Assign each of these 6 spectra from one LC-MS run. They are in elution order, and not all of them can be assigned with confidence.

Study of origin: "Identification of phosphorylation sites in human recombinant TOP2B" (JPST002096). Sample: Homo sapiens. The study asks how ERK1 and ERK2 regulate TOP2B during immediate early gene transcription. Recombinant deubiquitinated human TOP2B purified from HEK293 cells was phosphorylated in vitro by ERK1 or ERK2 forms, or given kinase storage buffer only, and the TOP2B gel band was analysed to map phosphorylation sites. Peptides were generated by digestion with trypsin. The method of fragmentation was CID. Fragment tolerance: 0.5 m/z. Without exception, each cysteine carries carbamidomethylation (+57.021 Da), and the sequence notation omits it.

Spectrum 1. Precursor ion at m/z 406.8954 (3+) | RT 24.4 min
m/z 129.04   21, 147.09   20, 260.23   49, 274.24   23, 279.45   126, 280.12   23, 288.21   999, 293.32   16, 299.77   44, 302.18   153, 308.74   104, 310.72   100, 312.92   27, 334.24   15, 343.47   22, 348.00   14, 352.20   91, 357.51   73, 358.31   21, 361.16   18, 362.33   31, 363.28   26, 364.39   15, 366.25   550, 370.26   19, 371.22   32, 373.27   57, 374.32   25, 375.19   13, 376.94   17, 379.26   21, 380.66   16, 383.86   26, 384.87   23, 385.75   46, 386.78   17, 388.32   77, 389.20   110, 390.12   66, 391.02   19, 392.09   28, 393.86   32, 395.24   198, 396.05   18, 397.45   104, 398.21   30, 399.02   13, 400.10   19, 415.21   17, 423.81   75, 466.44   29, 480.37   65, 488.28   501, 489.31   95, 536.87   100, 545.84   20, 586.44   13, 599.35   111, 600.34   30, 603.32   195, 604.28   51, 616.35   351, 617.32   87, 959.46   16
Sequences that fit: {"KYET[-18.0106]VQDILK": 0.50, "KYE[-18.0106]TVQDILK": 0.35}
Peak identities for the first candidate:
m/z 129.04   21 y1-H2O+, 147.09   20 unassigned, 260.23   49 y2+, 274.24   23 unassigned, 279.45   126 unassigned, 280.12   23 unassigned, 288.21   999 unassigned, 293.32   16 unassigned, 299.77   44 y5-H2O++, 302.18   153 b5++, 308.74   104 y5++, 310.72   100 unassigned, 312.92   27 unassigned, 334.24   15 unassigned, 343.47   22 unassigned, 348.00   14 unassigned, 352.20   91 unassigned, 357.51   73 unassigned, 358.31   21 unassigned, 361.16   18 unassigned, 362.33   31 unassigned, 363.28   26 unassigned, 364.39   15 unassigned, 366.25   550 b6++, 370.26   19 unassigned, 371.22   32 unassigned, 373.27   57 y3+, 374.32   25 unassigned, 375.19   13 unassigned, 376.94   17 unassigned, 379.26   21 unassigned, 380.66   16 unassigned, 383.86   26 unassigned, 384.87   23 unassigned, 385.75   46 unassigned, 386.78   17 unassigned, 388.32   77 unassigned, 389.20   110 unassigned, 390.12   66 unassigned, 391.02   19 unassigned, 392.09   28 unassigned, 393.86   32 unassigned, 395.24   198 unassigned, 396.05   18 unassigned, 397.45   104 unassigned, 398.21   30 unassigned, 399.02   13 unassigned, 400.10   19 unassigned, 415.21   17 unassigned, 423.81   75 b7++, 466.44   29 unassigned, 480.37   65 b8++, 488.28   501 y4+, 489.31   95 y4+ 13C, 536.87   100 b9++ or y9-H2O++, 545.84   20 unassigned, 586.44   13 unassigned, 599.35   111 y5-NH3+, 600.34   30 y5-NH3+ 13C, 603.32   195 b5+, 604.28   51 b5+ 13C, 616.35   351 y5+, 617.32   87 y5+ 13C, 959.46   16 b8+

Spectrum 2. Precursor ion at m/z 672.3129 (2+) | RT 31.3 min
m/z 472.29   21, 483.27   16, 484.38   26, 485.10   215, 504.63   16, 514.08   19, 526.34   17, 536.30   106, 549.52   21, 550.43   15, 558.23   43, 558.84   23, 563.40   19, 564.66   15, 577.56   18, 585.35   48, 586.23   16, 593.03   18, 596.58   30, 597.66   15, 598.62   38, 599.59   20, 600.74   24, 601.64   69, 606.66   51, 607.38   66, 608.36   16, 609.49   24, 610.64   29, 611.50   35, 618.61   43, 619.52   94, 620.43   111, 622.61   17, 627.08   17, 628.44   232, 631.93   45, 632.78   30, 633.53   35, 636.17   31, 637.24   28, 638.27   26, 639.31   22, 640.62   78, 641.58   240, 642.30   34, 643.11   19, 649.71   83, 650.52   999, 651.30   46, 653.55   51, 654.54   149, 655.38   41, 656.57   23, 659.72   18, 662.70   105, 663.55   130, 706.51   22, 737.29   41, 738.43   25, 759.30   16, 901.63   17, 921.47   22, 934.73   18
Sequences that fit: {"LDKDIVALM[+15.9949]TR, carrying an iron(III) ion in place of three protons (+52.911 Da) at an undetermined site": 0.40}
Peak identities:
m/z 472.29   21 unassigned, 483.27   16 unassigned, 484.38   26 unassigned, 485.10   215 unassigned, 504.63   16 unassigned, 514.08   19 unassigned, 526.34   17 unassigned, 536.30   106 y4+, 549.52   21 unassigned, 550.43   15 unassigned, 558.23   43 unassigned, 558.84   23 unassigned, 563.40   19 unassigned, 564.66   15 unassigned, 577.56   18 unassigned, 585.35   48 unassigned, 586.23   16 unassigned, 593.03   18 unassigned, 596.58   30 unassigned, 597.66   15 unassigned, 598.62   38 unassigned, 599.59   20 unassigned, 600.74   24 unassigned, 601.64   69 unassigned, 606.66   51 unassigned, 607.38   66 y5+, 608.36   16 y5+ 13C, 609.49   24 unassigned, 610.64   29 unassigned, 611.50   35 unassigned, 618.61   43 unassigned, 619.52   94 unassigned, 620.43   111 b5-H2O+, 622.61   17 unassigned, 627.08   17 unassigned, 628.44   232 unassigned, 631.93   45 unassigned, 632.78   30 unassigned, 633.53   35 unassigned, 636.17   31 unassigned, 637.24   28 unassigned, 638.27   26 unassigned, 639.31   22 unassigned, 640.62   78 unassigned, 641.58   240 unassigned, 642.30   34 unassigned, 643.11   19 unassigned, 649.71   83 unassigned, 650.52   999 unassigned, 651.30   46 unassigned, 653.55   51 unassigned, 654.54   149 unassigned, 655.38   41 unassigned, 656.57   23 unassigned, 659.72   18 unassigned, 662.70   105 unassigned, 663.55   130 precursor-H2O++, 706.51   22 y6+, 737.29   41 b6+, 738.43   25 b6+ 13C, 759.30   16 unassigned, 901.63   17 unassigned, 921.47   22 b8+, 934.73   18 unassigned

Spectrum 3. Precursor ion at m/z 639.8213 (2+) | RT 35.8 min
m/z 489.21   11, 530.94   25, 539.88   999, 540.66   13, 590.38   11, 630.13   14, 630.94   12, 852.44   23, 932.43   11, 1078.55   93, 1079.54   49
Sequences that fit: {"SIPEFDEWKK": 0.80}
Peak identities:
m/z 489.21   11 unassigned, 530.94   25 y8-H2O++, 539.88   999 y8++, 540.66   13 unassigned, 590.38   11 y4+, 630.13   14 unassigned, 630.94   12 unassigned, 852.44   23 y6+, 932.43   11 unassigned, 1078.55   93 y8+, 1079.54   49 y8+ 13C

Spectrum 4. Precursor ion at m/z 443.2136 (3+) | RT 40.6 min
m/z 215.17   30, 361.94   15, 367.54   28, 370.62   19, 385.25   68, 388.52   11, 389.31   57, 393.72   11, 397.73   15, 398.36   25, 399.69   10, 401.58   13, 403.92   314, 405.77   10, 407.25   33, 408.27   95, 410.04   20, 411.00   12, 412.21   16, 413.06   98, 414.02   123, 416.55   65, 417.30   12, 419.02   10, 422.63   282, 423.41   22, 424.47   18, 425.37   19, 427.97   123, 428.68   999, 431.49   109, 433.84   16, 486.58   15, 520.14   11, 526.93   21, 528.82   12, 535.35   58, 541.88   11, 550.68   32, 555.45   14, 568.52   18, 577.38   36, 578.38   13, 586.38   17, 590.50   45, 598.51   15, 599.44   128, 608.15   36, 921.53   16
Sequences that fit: {"LDKDIVALMTR + an iron(III) ion in place of three protons (+52.911 Da) (site open)": 0.40}
Peak identities:
m/z 215.17   30 unassigned, 361.94   15 unassigned, 367.54   28 unassigned, 370.62   19 unassigned, 385.25   68 unassigned, 388.52   11 unassigned, 389.31   57 y3-H2O+, 393.72   11 unassigned, 397.73   15 unassigned, 398.36   25 unassigned, 399.69   10 unassigned, 401.58   13 unassigned, 403.92   314 unassigned, 405.77   10 unassigned, 407.25   33 y3+, 408.27   95 unassigned, 410.04   20 unassigned, 411.00   12 unassigned, 412.21   16 unassigned, 413.06   98 unassigned, 414.02   123 unassigned, 416.55   65 unassigned, 417.30   12 unassigned, 419.02   10 unassigned, 422.63   282 unassigned, 423.41   22 unassigned, 424.47   18 unassigned, 425.37   19 unassigned, 427.97   123 unassigned, 428.68   999 unassigned, 431.49   109 unassigned, 433.84   16 unassigned, 486.58   15 unassigned, 520.14   11 unassigned, 526.93   21 b9++, 528.82   12 unassigned, 535.35   58 unassigned, 541.88   11 unassigned, 550.68   32 y9++, 555.45   14 unassigned, 568.52   18 unassigned, 577.38   36 b10++, 578.38   13 unassigned, 586.38   17 unassigned, 590.50   45 unassigned, 598.51   15 unassigned, 599.44   128 unassigned, 608.15   36 y10++, 921.53   16 unassigned

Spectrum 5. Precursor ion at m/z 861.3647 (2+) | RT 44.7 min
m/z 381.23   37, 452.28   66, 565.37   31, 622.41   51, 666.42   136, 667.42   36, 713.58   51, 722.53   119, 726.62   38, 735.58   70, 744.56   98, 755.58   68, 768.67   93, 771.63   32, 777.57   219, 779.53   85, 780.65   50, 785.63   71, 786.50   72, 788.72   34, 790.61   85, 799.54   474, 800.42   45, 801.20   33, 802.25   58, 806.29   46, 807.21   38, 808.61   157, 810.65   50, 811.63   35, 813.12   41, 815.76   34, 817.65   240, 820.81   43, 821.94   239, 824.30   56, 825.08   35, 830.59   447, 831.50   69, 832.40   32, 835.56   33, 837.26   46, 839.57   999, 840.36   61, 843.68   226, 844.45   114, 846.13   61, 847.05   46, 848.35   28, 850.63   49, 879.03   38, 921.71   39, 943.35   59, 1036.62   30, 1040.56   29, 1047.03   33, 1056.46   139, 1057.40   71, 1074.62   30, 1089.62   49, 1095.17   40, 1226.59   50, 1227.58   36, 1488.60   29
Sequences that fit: {"YAGPEDDAAITLAFSK with an iron(III) ion in place of three protons (+52.911 Da) (unlocalised)": 0.40}
Peak identities:
m/z 381.23   37 y3+, 452.28   66 y4+, 565.37   31 y5+, 622.41   51 unassigned, 666.42   136 y6+, 667.42   36 unassigned, 713.58   51 unassigned, 722.53   119 unassigned, 726.62   38 unassigned, 735.58   70 unassigned, 744.56   98 y14++, 755.58   68 unassigned, 768.67   93 unassigned, 771.63   32 unassigned, 777.57   219 unassigned, 779.53   85 y7+, 780.65   50 y7+ 13C, 785.63   71 unassigned, 786.50   72 unassigned, 788.72   34 unassigned, 790.61   85 unassigned, 799.54   474 unassigned, 800.42   45 unassigned, 801.20   33 unassigned, 802.25   58 unassigned, 806.29   46 unassigned, 807.21   38 unassigned, 808.61   157 unassigned, 810.65   50 unassigned, 811.63   35 unassigned, 813.12   41 unassigned, 815.76   34 unassigned, 817.65   240 unassigned, 820.81   43 unassigned, 821.94   239 unassigned, 824.30   56 unassigned, 825.08   35 unassigned, 830.59   447 unassigned, 831.50   69 unassigned, 832.40   32 unassigned, 835.56   33 unassigned, 837.26   46 unassigned, 839.57   999 unassigned, 840.36   61 unassigned, 843.68   226 unassigned, 844.45   114 unassigned, 846.13   61 unassigned, 847.05   46 unassigned, 848.35   28 unassigned, 850.63   49 y8+, 879.03   38 unassigned, 921.71   39 y9+, 943.35   59 b9+, 1036.62   30 y10+, 1040.56   29 unassigned, 1047.03   33 unassigned, 1056.46   139 b10+, 1057.40   71 b10+ 13C, 1074.62   30 unassigned, 1089.62   49 unassigned, 1095.17   40 unassigned, 1226.59   50 unassigned, 1227.58   36 unassigned, 1488.60   29 b14+

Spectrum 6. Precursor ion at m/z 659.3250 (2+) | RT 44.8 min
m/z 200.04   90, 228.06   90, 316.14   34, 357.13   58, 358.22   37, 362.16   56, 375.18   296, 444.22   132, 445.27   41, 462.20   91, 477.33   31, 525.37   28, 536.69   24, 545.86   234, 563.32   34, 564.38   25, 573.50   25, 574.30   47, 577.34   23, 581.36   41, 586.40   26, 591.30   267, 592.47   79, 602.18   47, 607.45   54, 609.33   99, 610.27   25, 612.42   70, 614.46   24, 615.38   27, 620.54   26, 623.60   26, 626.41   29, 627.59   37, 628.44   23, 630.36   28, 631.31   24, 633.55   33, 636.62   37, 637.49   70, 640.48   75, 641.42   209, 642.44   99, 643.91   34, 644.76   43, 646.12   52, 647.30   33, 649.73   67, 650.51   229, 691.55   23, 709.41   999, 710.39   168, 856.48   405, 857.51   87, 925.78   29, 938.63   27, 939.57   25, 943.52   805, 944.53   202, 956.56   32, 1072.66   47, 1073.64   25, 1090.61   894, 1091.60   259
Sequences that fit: {"NLFSFPSYSQK": 0.99}
PTMs: none
Calculated monoisotopic mass: 1316.6401 Da
Intensity explained: 76%
Bonds covered: 7 of 10
Residues the ladder does not order: N1-L2, S9-K11
Peak identities:
m/z 200.04   90 unassigned, 228.06   90 b2+, 316.14   34 unassigned, 357.13   58 unassigned, 358.22   37 unassigned, 362.16   56 y3+, 375.18   296 b3+, 444.22   132 b4-H2O+, 445.27   41 unassigned, 462.20   91 b4+, 477.33   31 unassigned, 525.37   28 y4+, 536.69   24 unassigned, 545.86   234 y9++, 563.32   34 unassigned, 564.38   25 unassigned, 573.50   25 unassigned, 574.30   47 unassigned, 577.34   23 unassigned, 581.36   41 a5+, 586.40   26 unassigned, 591.30   267 b5-H2O+, 592.47   79 unassigned, 602.18   47 unassigned, 607.45   54 unassigned, 609.33   99 b5+, 610.27   25 b5+ 13C, 612.42   70 y5+, 614.46   24 unassigned, 615.38   27 unassigned, 620.54   26 unassigned, 623.60   26 unassigned, 626.41   29 unassigned, 627.59   37 unassigned, 628.44   23 unassigned, 630.36   28 unassigned, 631.31   24 unassigned, 633.55   33 unassigned, 636.62   37 unassigned, 637.49   70 unassigned, 640.48   75 unassigned, 641.42   209 unassigned, 642.44   99 unassigned, 643.91   34 unassigned, 644.76   43 unassigned, 646.12   52 unassigned, 647.30   33 unassigned, 649.73   67 unassigned, 650.51   229 precursor-H2O++, 691.55   23 unassigned, 709.41   999 y6+, 710.39   168 y6+ 13C, 856.48   405 y7+, 857.51   87 y7+ 13C, 925.78   29 unassigned, 938.63   27 unassigned, 939.57   25 unassigned, 943.52   805 y8+, 944.53   202 y8+ 13C, 956.56   32 b8+, 1072.66   47 y9-H2O+, 1073.64   25 unassigned, 1090.61   894 y9+, 1091.60   259 y9+ 13C